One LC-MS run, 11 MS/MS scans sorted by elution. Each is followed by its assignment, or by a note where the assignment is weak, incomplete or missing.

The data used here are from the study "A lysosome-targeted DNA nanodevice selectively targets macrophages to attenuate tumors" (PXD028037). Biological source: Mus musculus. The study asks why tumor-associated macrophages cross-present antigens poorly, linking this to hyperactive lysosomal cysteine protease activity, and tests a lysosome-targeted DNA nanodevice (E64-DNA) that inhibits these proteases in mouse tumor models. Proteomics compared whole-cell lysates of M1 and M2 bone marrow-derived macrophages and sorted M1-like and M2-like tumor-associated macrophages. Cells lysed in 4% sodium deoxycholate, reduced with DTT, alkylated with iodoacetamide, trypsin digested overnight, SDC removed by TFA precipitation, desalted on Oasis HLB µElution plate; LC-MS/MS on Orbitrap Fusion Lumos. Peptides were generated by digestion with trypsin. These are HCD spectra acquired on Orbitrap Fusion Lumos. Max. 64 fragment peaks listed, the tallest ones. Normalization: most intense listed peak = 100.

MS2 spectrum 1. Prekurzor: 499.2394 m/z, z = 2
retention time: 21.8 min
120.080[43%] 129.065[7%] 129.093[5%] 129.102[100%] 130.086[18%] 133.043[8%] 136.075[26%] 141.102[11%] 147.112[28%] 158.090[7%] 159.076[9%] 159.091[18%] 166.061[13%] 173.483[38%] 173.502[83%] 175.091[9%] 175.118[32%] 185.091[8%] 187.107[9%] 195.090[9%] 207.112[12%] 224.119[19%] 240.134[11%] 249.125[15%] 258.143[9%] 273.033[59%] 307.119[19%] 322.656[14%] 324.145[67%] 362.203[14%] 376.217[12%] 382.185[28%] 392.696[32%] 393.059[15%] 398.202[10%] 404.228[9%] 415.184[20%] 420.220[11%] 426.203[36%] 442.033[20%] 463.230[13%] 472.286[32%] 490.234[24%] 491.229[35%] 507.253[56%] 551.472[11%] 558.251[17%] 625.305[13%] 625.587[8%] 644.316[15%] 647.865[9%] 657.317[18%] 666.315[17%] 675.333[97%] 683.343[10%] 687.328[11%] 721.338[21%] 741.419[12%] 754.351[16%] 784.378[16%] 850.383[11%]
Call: [Gln->pyro-Glu]-QELHSGTSR
Match confidence: 0.90
Modifications: cyclisation to pyroglutamate on the N-terminus
Theoretical neutral mass: 996.4625 Da
Protein match: Processing of 1, ribonuclease P/MRP family, (S. cerevisiae) (Pop1, Q8K205)
Location: 47-55
Taxon: Mus musculus
Residues the ladder does not order: Q1-L3, G6-S8
Identified fragments:
120.080[43%] [?] 129.065[7%] [?] 129.093[5%] [?] 129.102[100%] [?] 130.086[18%] [?] 133.043[8%] [?] 136.075[26%] [?] 141.102[11%] [?] 147.112[28%] [?] 158.090[7%] [y1-NH3+] 159.076[9%] [?] 159.091[18%] [?] 166.061[13%] [?] 173.483[38%] [?] 173.502[83%] [?] 175.091[9%] [?] 175.118[32%] [y1+] 185.091[8%] [?] 187.107[9%] [?] 195.090[9%] [?] 207.112[12%] [?] 224.119[19%] [?] 240.134[11%] [?] 249.125[15%] [?] 258.143[9%] [?] 273.033[59%] [?] 307.119[19%] [?] 322.656[14%] [y6++] 324.145[67%] [?] 362.203[14%] [?] 376.217[12%] [?] 382.185[28%] [?] 392.696[32%] [?] 393.059[15%] [?] 398.202[10%] [?] 404.228[9%] [?] 415.184[20%] [?] 420.220[11%] [y4+] 426.203[36%] [?] 442.033[20%] [?] 463.230[13%] [a4+] 472.286[32%] [?] 490.234[24%] [precursor-H2O++] 491.229[35%] [b4+] 507.253[56%] [y5+] 551.472[11%] [?] 558.251[17%] [?] 625.305[13%] [?] 625.587[8%] [?] 644.316[15%] [y6+] 647.865[9%] [?] 657.317[18%] [?] 666.315[17%] [?] 675.333[97%] [?] 683.343[10%] [?] 687.328[11%] [?] 721.338[21%] [?] 741.419[12%] [?] 754.351[16%] [?] 784.378[16%] [?] 850.383[11%] [?]

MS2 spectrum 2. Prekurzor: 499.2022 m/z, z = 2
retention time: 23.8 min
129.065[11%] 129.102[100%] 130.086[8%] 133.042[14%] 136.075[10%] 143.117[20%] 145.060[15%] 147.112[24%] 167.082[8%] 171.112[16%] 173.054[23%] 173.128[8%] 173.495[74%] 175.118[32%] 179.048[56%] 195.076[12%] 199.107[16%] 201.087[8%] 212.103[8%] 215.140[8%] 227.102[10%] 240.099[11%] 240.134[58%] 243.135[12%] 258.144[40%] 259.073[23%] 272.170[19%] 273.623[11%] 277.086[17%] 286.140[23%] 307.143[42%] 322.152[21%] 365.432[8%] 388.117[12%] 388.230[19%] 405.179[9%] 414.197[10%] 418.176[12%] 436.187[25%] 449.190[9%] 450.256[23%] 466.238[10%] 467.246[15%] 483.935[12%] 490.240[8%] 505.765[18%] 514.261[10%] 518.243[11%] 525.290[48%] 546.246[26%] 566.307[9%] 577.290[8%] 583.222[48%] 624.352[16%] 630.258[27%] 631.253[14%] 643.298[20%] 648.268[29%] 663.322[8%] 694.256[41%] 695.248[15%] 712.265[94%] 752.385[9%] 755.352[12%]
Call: DGLEM[Oxidation]EKC[Carbamidomethyl]
Match confidence: 0.99
Modifications: oxidation on M5 and carbamidomethylation on C8
Theoretical neutral mass: 996.3892 Da
Protein match: Translationally-controlled tumor protein (Tpt1, P63028)
Location: 165-172
Taxon: Mus musculus
Residues the ladder does not order: D1-G2
Identified fragments:
129.065[11%] [?] 129.102[100%] [?] 130.086[8%] [?] 133.042[14%] [imm(C(cam))] 136.075[10%] [?] 143.117[20%] [?] 145.060[15%] [a2+] 147.112[24%] [?] 167.082[8%] [?] 171.112[16%] [?] 173.054[23%] [b2+] 173.128[8%] [?] 173.495[74%] [?] 175.118[32%] [?] 179.048[56%] [y1+] 195.076[12%] [?] 199.107[16%] [?] 201.087[8%] [?] 212.103[8%] [?] 215.140[8%] [?] 227.102[10%] [?] 240.099[11%] [?] 240.134[58%] [?] 243.135[12%] [?] 258.144[40%] [a3+] 259.073[23%] [?] 272.170[19%] [?] 273.623[11%] [?] 277.086[17%] [?] 286.140[23%] [b3+] 307.143[42%] [y2+] 322.152[21%] [?] 365.432[8%] [?] 388.117[12%] [?] 388.230[19%] [?] 405.179[9%] [M[Oxidation]EK internal] 414.197[10%] [?] 418.176[12%] [y3-H2O+] 436.187[25%] [y3+] 449.190[9%] [?] 450.256[23%] [?] 466.238[10%] [?] 467.246[15%] [?] 483.935[12%] [?] 490.240[8%] [?] 505.765[18%] [?] 514.261[10%] [?] 518.243[11%] [?] 525.290[48%] [?] 546.246[26%] [?] 566.307[9%] [?] 577.290[8%] [?] 583.222[48%] [y4+] 624.352[16%] [?] 630.258[27%] [?] 631.253[14%] [?] 643.298[20%] [?] 648.268[29%] [y5-CH4SO+] 663.322[8%] [?] 694.256[41%] [y5-H2O+] 695.248[15%] [?] 712.265[94%] [y5+] 752.385[9%] [?] 755.352[12%] [b7-CH4SO+]

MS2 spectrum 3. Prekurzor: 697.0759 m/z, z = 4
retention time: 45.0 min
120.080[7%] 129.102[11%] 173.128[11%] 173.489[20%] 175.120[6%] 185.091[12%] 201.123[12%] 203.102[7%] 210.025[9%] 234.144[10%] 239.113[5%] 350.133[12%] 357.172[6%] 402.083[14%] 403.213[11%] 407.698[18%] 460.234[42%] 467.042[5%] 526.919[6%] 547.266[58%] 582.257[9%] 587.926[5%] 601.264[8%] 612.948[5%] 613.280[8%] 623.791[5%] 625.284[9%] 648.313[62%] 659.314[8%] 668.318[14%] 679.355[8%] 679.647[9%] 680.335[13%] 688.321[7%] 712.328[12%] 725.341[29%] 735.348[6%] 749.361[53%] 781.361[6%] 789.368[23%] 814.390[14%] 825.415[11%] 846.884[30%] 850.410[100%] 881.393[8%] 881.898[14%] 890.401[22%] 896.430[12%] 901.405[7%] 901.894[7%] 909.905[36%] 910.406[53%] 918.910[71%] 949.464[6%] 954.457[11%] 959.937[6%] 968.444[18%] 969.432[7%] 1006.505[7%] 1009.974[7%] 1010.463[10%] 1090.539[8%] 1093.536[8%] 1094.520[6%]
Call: TVTHGSELAGHSSANQDSGVTTTSGPMR
Match confidence: 0.99
Modifications: none
Theoretical neutral mass: 2784.2733 Da
Protein match: CD44 antigen (Cd44, P15379)
Location: 652-679
Taxon: Mus musculus
Residues the ladder does not order: T1-V2, T3-E7, A9-H11, S12-A14, P26-M27
Identified fragments:
120.080[7%] [?] 129.102[11%] [?] 173.128[11%] [a2+] 173.489[20%] [?] 175.120[6%] [y1+] 185.091[12%] [TT-H2O internal] 201.123[12%] [b2+] 203.102[7%] [TT internal] 210.025[9%] [?] 234.144[10%] [?] 239.113[5%] [TH internal] 350.133[12%] [?] 357.172[6%] [?] 402.083[14%] [?] 403.213[11%] [y3+] 407.698[18%] [?] 460.234[42%] [y4+] 467.042[5%] [?] 526.919[6%] [?] 547.266[58%] [y5+] 582.257[9%] [?] 587.926[5%] [?] 601.264[8%] [?] 612.948[5%] [b19+++] 613.280[8%] [b19+++ M+1] 623.791[5%] [b13-H2O++] 625.284[9%] [?] 648.313[62%] [y6+] 659.314[8%] [b14-H2O++] 668.318[14%] [b14++] 679.355[8%] [?] 679.647[9%] [b21+++] 680.335[13%] [?] 688.321[7%] [?] 712.328[12%] [b7+] 725.341[29%] [b15++] 735.348[6%] [?] 749.361[53%] [y7+] 781.361[6%] [?] 789.368[23%] [b16++] 814.390[14%] [?] 825.415[11%] [b8+] 846.884[30%] [b17++] 850.410[100%] [y8+] 881.393[8%] [b18-H2O++] 881.898[14%] [b18-H2O++ M+1] 890.401[22%] [b18++] 896.430[12%] [?] 901.405[7%] [?] 901.894[7%] [?] 909.905[36%] [b19-H2O++] 910.406[53%] [b19-NH3++] 918.910[71%] [b19++] 949.464[6%] [?] 954.457[11%] [?] 959.937[6%] [b20-NH3++] 968.444[18%] [b20++] 969.432[7%] [?] 1006.505[7%] [y10+] 1009.974[7%] [b21-H2O++] 1010.463[10%] [b21-NH3++] 1090.539[8%] [b11+] 1093.536[8%] [y11+] 1094.520[6%] [?]

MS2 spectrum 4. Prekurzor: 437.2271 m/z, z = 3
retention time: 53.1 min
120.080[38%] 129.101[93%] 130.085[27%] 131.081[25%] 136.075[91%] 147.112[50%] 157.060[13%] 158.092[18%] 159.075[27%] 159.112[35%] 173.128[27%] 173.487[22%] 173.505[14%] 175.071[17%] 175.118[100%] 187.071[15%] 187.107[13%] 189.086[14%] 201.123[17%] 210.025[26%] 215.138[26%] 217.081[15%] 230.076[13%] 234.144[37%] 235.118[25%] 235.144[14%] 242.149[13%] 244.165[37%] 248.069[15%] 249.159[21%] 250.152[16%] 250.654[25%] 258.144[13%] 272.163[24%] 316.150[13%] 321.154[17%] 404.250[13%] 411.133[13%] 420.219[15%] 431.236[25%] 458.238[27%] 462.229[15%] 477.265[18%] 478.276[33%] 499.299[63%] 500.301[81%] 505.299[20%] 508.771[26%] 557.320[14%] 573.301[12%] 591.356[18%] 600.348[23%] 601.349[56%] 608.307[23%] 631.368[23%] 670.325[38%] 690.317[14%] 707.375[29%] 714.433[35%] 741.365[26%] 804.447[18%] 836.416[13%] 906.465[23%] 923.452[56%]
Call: ISSVSEVMKDSK
Match confidence: 0.99
Modifications: none
Theoretical neutral mass: 1308.6595 Da
Protein match: MICOS complex subunit Mic60 (Immt, Q8CAQ8)
Location: 111-122
Taxon: Mus musculus
Residues the ladder does not order: I1-S2, S3-V4, K9-D10
Identified fragments:
120.080[38%] [?] 129.101[93%] [y1-H2O+] 130.085[27%] [y1-NH3+] 131.081[25%] [?] 136.075[91%] [?] 147.112[50%] [y1+] 157.060[13%] [?] 158.092[18%] [?] 159.075[27%] [?] 159.112[35%] [?] 173.128[27%] [a2+] 173.487[22%] [?] 173.505[14%] [?] 175.071[17%] [?] 175.118[100%] [?] 187.071[15%] [?] 187.107[13%] [?] 189.086[14%] [?] 201.123[17%] [b2+] 210.025[26%] [?] 215.138[26%] [?] 217.081[15%] [?] 230.076[13%] [?] 234.144[37%] [y2+] 235.118[25%] [?] 235.144[14%] [?] 242.149[13%] [?] 244.165[37%] [?] 248.069[15%] [?] 249.159[21%] [?] 250.152[16%] [?] 250.654[25%] [?] 258.144[13%] [?] 272.163[24%] [?] 316.150[13%] [?] 321.154[17%] [?] 404.250[13%] [?] 411.133[13%] [?] 420.219[15%] [?] 431.236[25%] [?] 458.238[27%] [?] 462.229[15%] [y8++] 477.265[18%] [y4+] 478.276[33%] [?] 499.299[63%] [?] 500.301[81%] [?] 505.299[20%] [?] 508.771[26%] [?] 557.320[14%] [?] 573.301[12%] [?] 591.356[18%] [?] 600.348[23%] [?] 601.349[56%] [?] 608.307[23%] [y5+] 631.368[23%] [?] 670.325[38%] [?] 690.317[14%] [?] 707.375[29%] [y6+] 714.433[35%] [?] 741.365[26%] [?] 804.447[18%] [?] 836.416[13%] [y7+] 906.465[23%] [?] 923.452[56%] [y8+]

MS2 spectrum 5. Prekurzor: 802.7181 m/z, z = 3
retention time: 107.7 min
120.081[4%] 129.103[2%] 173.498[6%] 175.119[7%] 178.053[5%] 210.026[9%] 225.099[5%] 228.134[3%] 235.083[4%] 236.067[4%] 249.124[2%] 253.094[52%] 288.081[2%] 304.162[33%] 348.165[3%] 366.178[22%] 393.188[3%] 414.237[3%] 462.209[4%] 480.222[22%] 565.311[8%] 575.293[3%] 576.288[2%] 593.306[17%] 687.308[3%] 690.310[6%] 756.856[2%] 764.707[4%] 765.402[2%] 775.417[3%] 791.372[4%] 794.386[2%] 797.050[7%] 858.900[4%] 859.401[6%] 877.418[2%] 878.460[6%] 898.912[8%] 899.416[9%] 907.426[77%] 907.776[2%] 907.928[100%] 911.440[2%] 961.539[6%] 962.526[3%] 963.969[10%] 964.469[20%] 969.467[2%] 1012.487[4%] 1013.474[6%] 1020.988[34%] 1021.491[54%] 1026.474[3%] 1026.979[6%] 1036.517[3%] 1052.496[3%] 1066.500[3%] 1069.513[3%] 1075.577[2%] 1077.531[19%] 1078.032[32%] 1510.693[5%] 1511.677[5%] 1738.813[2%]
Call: DHINLPGFC[Carbamidomethyl]GQNPLRGPNDER
Match confidence: 0.90
Modifications: carbamidomethylation on C9
Theoretical neutral mass: 2405.1295 Da
Residues the ladder does not order: D1-H2, G7-F8, C9-R15, G16-D19
Identified fragments:
120.081[4%] [imm(F)] 129.103[2%] [?] 173.498[6%] [?] 175.119[7%] [y1+] 178.053[5%] [?] 210.026[9%] [?] 225.099[5%] [a2+] 228.134[3%] [IN internal] 235.083[4%] [b2-H2O+] 236.067[4%] [?] 249.124[2%] [?] 253.094[52%] [b2+] 288.081[2%] [?] 304.162[33%] [y2+] 348.165[3%] [b3-H2O+] 366.178[22%] [b3+] 393.188[3%] [?] 414.237[3%] [?] 462.209[4%] [b4-H2O+] 480.222[22%] [b4+] 565.311[8%] [a5+] 575.293[3%] [b5-H2O+] 576.288[2%] [?] 593.306[17%] [b5+] 687.308[3%] [y6+] 690.310[6%] [?] 756.856[2%] [y13++] 764.707[4%] [?] 765.402[2%] [?] 775.417[3%] [?] 791.372[4%] [?] 794.386[2%] [?] 797.050[7%] [precursor-NH3+++] 858.900[4%] [y15++] 859.401[6%] [y15++ M+1] 877.418[2%] [b8-NH3+] 878.460[6%] [?] 898.912[8%] [y16-NH3++] 899.416[9%] [y16-NH3++ M+1] 907.426[77%] [y16++] 907.776[2%] [?] 907.928[100%] [y16++ M+1] 911.440[2%] [?] 961.539[6%] [?] 962.526[3%] [?] 963.969[10%] [y17++] 964.469[20%] [y17++ M+1] 969.467[2%] [?] 1012.487[4%] [?] 1013.474[6%] [?] 1020.988[34%] [y18++] 1021.491[54%] [y18++ M+1] 1026.474[3%] [?] 1026.979[6%] [?] 1036.517[3%] [y9-NH3+] 1052.496[3%] [?] 1066.500[3%] [?] 1069.513[3%] [?] 1075.577[2%] [?] 1077.531[19%] [y19++] 1078.032[32%] [y19++ M+1] 1510.693[5%] [?] 1511.677[5%] [?] 1738.813[2%] [?]

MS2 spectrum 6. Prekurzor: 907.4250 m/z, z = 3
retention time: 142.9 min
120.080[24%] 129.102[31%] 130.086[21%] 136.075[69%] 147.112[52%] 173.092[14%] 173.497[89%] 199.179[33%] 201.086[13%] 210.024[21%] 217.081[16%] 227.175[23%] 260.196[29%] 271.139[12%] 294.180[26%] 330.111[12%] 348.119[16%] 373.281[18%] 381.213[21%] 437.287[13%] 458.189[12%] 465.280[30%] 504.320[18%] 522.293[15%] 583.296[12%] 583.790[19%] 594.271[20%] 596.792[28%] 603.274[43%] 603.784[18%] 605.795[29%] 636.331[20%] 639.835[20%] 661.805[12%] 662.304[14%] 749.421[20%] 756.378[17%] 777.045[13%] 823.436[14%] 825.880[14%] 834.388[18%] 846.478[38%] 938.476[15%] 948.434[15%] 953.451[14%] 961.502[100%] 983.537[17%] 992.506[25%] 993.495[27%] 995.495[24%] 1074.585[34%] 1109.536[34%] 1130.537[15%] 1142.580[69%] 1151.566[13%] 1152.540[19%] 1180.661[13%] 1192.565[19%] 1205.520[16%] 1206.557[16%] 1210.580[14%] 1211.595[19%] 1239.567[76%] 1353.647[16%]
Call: EAFAKVDTDGNGYISC[Carbamidomethyl]NELNDLFK
Match confidence: 0.90
Modifications: carbamidomethylation on C16
Theoretical neutral mass: 2719.2436 Da
Protein match: Plastin-2 (Lcp1, Q61233)
Location: 16-39
Taxon: Mus musculus
Residues the ladder does not order: E1-A2, F3-G12, Y13-I14, N17-E18, D21-L22
Identified fragments:
120.080[24%] [imm(F)] 129.102[31%] [y1-H2O+] 130.086[21%] [y1-NH3+] 136.075[69%] [imm(Y)] 147.112[52%] [y1+] 173.092[14%] [a2+] 173.497[89%] [?] 199.179[33%] [?] 201.086[13%] [b2+] 210.024[21%] [?] 217.081[16%] [?] 227.175[23%] [?] 260.196[29%] [?] 271.139[12%] [?] 294.180[26%] [y2+] 330.111[12%] [?] 348.119[16%] [?] 373.281[18%] [?] 381.213[21%] [?] 437.287[13%] [?] 458.189[12%] [?] 465.280[30%] [?] 504.320[18%] [?] 522.293[15%] [y4+] 583.296[12%] [?] 583.790[19%] [?] 594.271[20%] [b12-H2O++] 596.792[28%] [?] 603.274[43%] [b12++] 603.784[18%] [?] 605.795[29%] [?] 636.331[20%] [y5+] 639.835[20%] [?] 661.805[12%] [?] 662.304[14%] [?] 749.421[20%] [y6+] 756.378[17%] [?] 777.045[13%] [?] 823.436[14%] [?] 825.880[14%] [?] 834.388[18%] [?] 846.478[38%] [?] 938.476[15%] [?] 948.434[15%] [?] 953.451[14%] [?] 961.502[100%] [?] 983.537[17%] [?] 992.506[25%] [y8+] 993.495[27%] [?] 995.495[24%] [?] 1074.585[34%] [?] 1109.536[34%] [?] 1130.537[15%] [?] 1142.580[69%] [?] 1151.566[13%] [?] 1152.540[19%] [y9+] 1180.661[13%] [?] 1192.565[19%] [?] 1205.520[16%] [b12+] 1206.557[16%] [?] 1210.580[14%] [?] 1211.595[19%] [?] 1239.567[76%] [y10+] 1353.647[16%] [?]

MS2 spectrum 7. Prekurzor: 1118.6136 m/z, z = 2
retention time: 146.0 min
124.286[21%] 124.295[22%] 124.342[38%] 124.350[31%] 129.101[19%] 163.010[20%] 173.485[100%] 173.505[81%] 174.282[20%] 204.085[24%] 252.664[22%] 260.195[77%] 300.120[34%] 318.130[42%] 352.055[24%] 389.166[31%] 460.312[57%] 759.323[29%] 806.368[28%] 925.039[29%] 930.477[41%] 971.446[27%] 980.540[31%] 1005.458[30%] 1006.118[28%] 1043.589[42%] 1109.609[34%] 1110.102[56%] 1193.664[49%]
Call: STEAPLIIRPDSGNPLDTVLK
Match confidence: 0.90
Modifications: none
Theoretical neutral mass: 2235.2111 Da
Protein match: Nicotinamide phosphoribosyltransferase (Nampt, Q99KQ4)
Location: 303-323
Taxon: Mus musculus
Residues the ladder does not order: S1-E3, P5-D11, S12-D17, T18-V19, L20-K21
Identified fragments:
124.286[21%] [?] 124.295[22%] [?] 124.342[38%] [?] 124.350[31%] [?] 129.101[19%] [y1-H2O+] 163.010[20%] [?] 173.485[100%] [?] 173.505[81%] [?] 174.282[20%] [?] 204.085[24%] [?] 252.664[22%] [?] 260.195[77%] [y2+] 300.120[34%] [b3-H2O+] 318.130[42%] [b3+] 352.055[24%] [?] 389.166[31%] [b4+] 460.312[57%] [y4+] 759.323[29%] [?] 806.368[28%] [?] 925.039[29%] [?] 930.477[41%] [b18-H2O++] 971.446[27%] [?] 980.540[31%] [?] 1005.458[30%] [?] 1006.118[28%] [?] 1043.589[42%] [y10+] 1109.609[34%] [precursor-H2O++] 1110.102[56%] [precursor-NH3++] 1193.664[49%] [b11+]

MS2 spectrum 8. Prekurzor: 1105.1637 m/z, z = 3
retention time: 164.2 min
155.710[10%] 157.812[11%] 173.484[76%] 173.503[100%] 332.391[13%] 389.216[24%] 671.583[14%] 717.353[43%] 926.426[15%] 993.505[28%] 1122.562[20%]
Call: GEM[Oxidation]SNPGEVC[Carbamidomethyl]SALNLC[Carbamidomethyl]QSLQEYLAEQNQK
Match confidence: 0.60
Competing matches: none of these [0.40]
Identified fragments:
155.710[10%] [?] 157.812[11%] [?] 173.484[76%] [?] 173.503[100%] [?] 332.391[13%] [?] 389.216[24%] [y3+] 671.583[14%] [?] 717.353[43%] [y6+] 926.426[15%] [?] 993.505[28%] [y8+] 1122.562[20%] [y9+]

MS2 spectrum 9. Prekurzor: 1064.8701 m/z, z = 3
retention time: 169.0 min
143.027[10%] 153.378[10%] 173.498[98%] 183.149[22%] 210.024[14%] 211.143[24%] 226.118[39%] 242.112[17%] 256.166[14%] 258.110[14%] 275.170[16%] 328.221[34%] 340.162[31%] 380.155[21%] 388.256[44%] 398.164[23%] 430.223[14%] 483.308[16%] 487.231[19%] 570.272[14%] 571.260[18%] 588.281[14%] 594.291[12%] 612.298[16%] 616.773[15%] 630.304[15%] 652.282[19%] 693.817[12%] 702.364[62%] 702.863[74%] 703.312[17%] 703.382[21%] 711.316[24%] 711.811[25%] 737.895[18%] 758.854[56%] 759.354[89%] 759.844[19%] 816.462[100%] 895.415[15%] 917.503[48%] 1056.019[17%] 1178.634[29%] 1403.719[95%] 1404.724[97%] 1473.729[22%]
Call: EQGTLTGMNETSATLIAAPQNFTPSMILQK
Match confidence: 0.90
Modifications: none
Theoretical neutral mass: 3191.5843 Da
Protein match: AP-3 complex subunit beta-1 (Ap3b1, Q9Z1T1)
Location: 1007-1036
Taxon: Mus musculus
Residues the ladder does not order: E1-Q2, G3-T6, G7-A17, P19-Q20, N21-F22, P24-I27, Q29-K30
Identified fragments:
143.027[10%] [?] 153.378[10%] [?] 173.498[98%] [?] 183.149[22%] [?] 210.024[14%] [?] 211.143[24%] [?] 226.118[39%] [?] 242.112[17%] [?] 256.166[14%] [IAA internal] 258.110[14%] [b2+] 275.170[16%] [y2+] 328.221[34%] [TLI internal] 340.162[31%] [PQN internal] 380.155[21%] [?] 388.256[44%] [y3+] 398.164[23%] [b4-H2O+] 430.223[14%] [?] 483.308[16%] [?] 487.231[19%] [PQNF internal] 570.272[14%] [?] 571.260[18%] [?] 588.281[14%] [?] 594.291[12%] [?] 612.298[16%] [b6-H2O+] 616.773[15%] [?] 630.304[15%] [b6+] 652.282[19%] [?] 693.817[12%] [?] 702.364[62%] [y12++] 702.863[74%] [y12++ M+1] 703.312[17%] [?] 703.382[21%] [?] 711.316[24%] [?] 711.811[25%] [?] 737.895[18%] [y13++] 758.854[56%] [?] 759.354[89%] [?] 759.844[19%] [?] 816.462[100%] [y7+] 895.415[15%] [?] 917.503[48%] [y8+] 1056.019[17%] [?] 1178.634[29%] [y10+] 1403.719[95%] [y12+] 1404.724[97%] [y12+ M+1] 1473.729[22%] [?]

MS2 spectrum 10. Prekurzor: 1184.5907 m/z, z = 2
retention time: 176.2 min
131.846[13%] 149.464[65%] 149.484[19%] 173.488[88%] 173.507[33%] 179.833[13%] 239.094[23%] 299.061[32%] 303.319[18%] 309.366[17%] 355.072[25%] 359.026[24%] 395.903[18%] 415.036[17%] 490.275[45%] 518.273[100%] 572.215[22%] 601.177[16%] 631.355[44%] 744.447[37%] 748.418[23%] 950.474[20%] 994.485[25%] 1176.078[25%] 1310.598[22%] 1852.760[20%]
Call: [Gln->pyro-Glu]-QGVLHLLQSVNMDSDQFQLGR
Match confidence: 0.90
Modifications: cyclisation to pyroglutamate on the N-terminus
Theoretical neutral mass: 2367.1641 Da
Protein match: Unconventional myosin-Ie (Myo1e, E9Q634)
Location: 653-673
Taxon: Mus musculus
Residues the ladder does not order: Q1-L4, Q8-V10, N11-D13, S14-D15, Q16-R21
Identified fragments:
131.846[13%] [?] 149.464[65%] [?] 149.484[19%] [?] 173.488[88%] [?] 173.507[33%] [?] 179.833[13%] [?] 239.094[23%] [?] 299.061[32%] [?] 303.319[18%] [?] 309.366[17%] [?] 355.072[25%] [?] 359.026[24%] [?] 395.903[18%] [?] 415.036[17%] [?] 490.275[45%] [?] 518.273[100%] [b5+] 572.215[22%] [?] 601.177[16%] [?] 631.355[44%] [b6+] 744.447[37%] [b7+] 748.418[23%] [y6+] 950.474[20%] [y8+] 994.485[25%] [y17++] 1176.078[25%] [precursor-NH3++] 1310.598[22%] [y11+] 1852.760[20%] [?]

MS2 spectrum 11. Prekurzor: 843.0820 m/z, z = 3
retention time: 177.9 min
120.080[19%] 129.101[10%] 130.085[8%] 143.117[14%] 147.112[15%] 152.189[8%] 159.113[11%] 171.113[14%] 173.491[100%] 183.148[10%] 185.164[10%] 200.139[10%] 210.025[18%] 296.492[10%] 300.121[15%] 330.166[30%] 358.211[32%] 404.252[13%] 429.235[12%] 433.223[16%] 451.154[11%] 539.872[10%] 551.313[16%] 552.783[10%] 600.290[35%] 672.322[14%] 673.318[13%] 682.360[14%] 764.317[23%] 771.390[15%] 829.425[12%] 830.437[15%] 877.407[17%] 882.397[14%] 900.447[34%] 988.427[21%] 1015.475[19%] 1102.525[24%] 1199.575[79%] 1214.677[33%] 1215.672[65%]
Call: TDLVQDVEISVEPSDAFMFSGLK
Match confidence: 0.99
Modifications: none
Theoretical neutral mass: 2526.2200 Da
Protein match: Trafficking protein particle complex subunit 11 (Trappc11, B2RXC1)
Location: 1040-1062
Taxon: Mus musculus
Residues the ladder does not order: T1-L3, Q5-D6, I9-E12, S14-A16, G21-L22
Identified fragments:
120.080[19%] [imm(F)] 129.101[10%] [y1-H2O+] 130.085[8%] [y1-NH3+] 143.117[14%] [GL-CO internal] 147.112[15%] [y1+] 152.189[8%] [?] 159.113[11%] [y3++] 171.113[14%] [GL internal] 173.491[100%] [?] 183.148[10%] [?] 185.164[10%] [?] 200.139[10%] [?] 210.025[18%] [?] 296.492[10%] [?] 300.121[15%] [PSD internal] 330.166[30%] [b3+] 358.211[32%] [?] 404.252[13%] [y4+] 429.235[12%] [b4+] 433.223[16%] [?] 451.154[11%] [?] 539.872[10%] [?] 551.313[16%] [y5+] 552.783[10%] [?] 600.290[35%] [y11++] 672.322[14%] [b6+] 673.318[13%] [?] 682.360[14%] [y6+] 764.317[23%] [?] 771.390[15%] [b7+] 829.425[12%] [y7+] 830.437[15%] [?] 877.407[17%] [?] 882.397[14%] [?] 900.447[34%] [b8+] 988.427[21%] [?] 1015.475[19%] [?] 1102.525[24%] [y10+] 1199.575[79%] [y11+] 1214.677[33%] [?] 1215.672[65%] [?]